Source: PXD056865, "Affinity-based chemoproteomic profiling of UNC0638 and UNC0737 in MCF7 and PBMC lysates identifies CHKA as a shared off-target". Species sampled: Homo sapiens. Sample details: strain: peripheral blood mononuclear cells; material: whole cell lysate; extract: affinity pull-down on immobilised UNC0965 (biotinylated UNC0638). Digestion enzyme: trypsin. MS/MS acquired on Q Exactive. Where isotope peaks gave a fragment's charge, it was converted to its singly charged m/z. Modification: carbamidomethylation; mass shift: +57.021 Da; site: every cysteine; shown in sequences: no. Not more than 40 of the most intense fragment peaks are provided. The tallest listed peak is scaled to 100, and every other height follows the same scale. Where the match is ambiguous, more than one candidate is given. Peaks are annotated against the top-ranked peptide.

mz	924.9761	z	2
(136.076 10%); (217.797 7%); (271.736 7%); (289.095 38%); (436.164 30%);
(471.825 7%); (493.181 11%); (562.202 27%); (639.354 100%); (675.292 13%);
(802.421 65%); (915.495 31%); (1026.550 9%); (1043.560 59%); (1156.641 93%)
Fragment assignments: 915.495 (y7); 1043.560 (y8); 1156.641 (y9); 1026.550 (y8-NH3); 675.292 (b6-H2O); 136.076 (Imm-Y)
Possible identities:
1) QGWTYGIQQDVKNRR (confidence 60%)